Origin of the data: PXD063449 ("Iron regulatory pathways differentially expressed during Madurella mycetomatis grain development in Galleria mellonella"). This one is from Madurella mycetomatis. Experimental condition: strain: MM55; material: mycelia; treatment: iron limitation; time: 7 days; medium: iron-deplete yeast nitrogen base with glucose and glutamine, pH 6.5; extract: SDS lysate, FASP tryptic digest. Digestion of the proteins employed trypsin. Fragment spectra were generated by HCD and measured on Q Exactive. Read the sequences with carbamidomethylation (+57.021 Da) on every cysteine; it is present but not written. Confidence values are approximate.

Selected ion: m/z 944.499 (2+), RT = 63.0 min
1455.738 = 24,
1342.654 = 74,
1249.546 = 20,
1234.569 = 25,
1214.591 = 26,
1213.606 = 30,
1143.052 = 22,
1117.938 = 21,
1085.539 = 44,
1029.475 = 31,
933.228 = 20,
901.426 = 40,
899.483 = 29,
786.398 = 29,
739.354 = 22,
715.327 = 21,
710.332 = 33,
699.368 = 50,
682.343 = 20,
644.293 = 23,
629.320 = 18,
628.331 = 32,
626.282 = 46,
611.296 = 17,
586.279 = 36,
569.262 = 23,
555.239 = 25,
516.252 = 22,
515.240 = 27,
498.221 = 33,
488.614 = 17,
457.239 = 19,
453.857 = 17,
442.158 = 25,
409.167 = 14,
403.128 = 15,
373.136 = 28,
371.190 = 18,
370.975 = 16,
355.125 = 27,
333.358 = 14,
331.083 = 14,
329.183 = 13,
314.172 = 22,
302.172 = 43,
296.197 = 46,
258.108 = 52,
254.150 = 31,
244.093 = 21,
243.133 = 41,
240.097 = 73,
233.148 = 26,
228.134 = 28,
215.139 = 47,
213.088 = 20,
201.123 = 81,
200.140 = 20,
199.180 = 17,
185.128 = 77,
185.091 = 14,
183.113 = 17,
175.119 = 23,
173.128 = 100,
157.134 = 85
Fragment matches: a2 at 157.134, b2 at 185.128, y2-H2O at 215.139, y2 at 233.148, y3-H2O at 302.172, b3 at 314.172, int(AKE) at 329.183, int(EQD-H2O) at 355.125, int(LEQ) at 371.190, int(EQD) at 373.136, int(AKEQ) at 457.239, b6-H2O at 626.282, b6 at 644.293, b7-H2O at 739.354, b10 at 1085.539, b11 at 1213.606, b12 at 1342.654, b13 at 1455.738
Plausible peptides:
1. ALEQDSLAKEQEIISLT (0.99)
PTMs: none
Theoretical neutral mass: 1886.9837 Da
Matched intensity: 33%
Cleavages seen: 8 of 16
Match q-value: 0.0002
Protein's organism: Madurella mycetomatis